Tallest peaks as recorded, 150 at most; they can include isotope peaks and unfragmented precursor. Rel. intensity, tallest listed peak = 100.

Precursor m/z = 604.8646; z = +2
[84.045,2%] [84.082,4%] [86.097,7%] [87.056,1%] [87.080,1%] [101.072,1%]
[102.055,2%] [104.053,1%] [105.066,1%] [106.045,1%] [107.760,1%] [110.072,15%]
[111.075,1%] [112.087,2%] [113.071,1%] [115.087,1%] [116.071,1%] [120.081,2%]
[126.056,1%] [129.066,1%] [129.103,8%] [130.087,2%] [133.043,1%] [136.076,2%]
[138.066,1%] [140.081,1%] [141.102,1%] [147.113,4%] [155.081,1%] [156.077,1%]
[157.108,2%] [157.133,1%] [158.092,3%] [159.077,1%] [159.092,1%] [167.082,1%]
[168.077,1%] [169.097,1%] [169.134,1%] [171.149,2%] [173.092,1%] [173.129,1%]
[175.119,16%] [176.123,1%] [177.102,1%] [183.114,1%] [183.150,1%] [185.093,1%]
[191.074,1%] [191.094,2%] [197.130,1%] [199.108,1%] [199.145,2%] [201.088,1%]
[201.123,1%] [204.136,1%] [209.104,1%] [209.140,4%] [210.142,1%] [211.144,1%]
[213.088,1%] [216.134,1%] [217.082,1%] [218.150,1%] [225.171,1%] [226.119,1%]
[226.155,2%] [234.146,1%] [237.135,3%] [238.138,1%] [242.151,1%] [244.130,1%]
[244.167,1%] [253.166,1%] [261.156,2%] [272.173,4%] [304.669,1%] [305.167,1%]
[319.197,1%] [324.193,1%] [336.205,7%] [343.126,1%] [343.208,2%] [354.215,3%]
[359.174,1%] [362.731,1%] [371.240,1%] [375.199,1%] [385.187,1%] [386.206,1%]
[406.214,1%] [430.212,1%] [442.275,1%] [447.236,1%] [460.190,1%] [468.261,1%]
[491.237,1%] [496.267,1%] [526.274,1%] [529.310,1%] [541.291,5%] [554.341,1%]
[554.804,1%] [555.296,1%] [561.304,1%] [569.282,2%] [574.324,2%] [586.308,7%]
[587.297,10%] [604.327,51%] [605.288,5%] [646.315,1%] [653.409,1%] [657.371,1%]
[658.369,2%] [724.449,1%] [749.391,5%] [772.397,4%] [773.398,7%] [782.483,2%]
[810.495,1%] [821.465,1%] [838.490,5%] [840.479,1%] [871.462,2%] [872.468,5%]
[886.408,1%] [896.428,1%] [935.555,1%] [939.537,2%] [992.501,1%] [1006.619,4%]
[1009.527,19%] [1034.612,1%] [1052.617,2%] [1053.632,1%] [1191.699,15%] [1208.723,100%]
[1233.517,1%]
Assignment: RLVGQVANPVR, 90%
Calculated mass: 1207.7149 Da | Share of listed intensity explained: 37% | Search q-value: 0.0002 | Species: Streptomyces rimosus | Residues the ladder does not order: G4-Q5, P9-V10
Ions assigned: 175.119: y1, 371.240: y3, 840.479: y8, 939.537: y9, 1052.617: y10, 554.341: b5, 653.409: b6, 724.449: b7, 362.731: b7(2+), 838.490: b8, 1034.612: b10, 157.108: y1-18, 158.092: y1-17, 354.215: y3-17, 468.261: y4-17, 253.166: b2-17, 821.465: b8-17, 810.495: a8, 1006.619: a10, 1208.723: p, 84.045: immonium Q-17, 86.097: immonium L/I, 87.056: immonium N, 101.072: immonium Q, 112.087: immonium R-17, 176.123: y1 isotope

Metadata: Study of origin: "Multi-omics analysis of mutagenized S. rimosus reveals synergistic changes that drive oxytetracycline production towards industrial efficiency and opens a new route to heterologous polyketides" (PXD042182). The sample was prepared from Streptomyces rimosus subsp. rimosus. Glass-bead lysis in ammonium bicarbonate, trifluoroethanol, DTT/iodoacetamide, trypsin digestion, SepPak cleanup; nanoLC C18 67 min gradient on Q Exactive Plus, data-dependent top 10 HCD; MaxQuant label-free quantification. Experimental condition: material: cells. Cleavage enzyme: trypsin. Charge deconvolution was applied to those fragments whose charge was readable.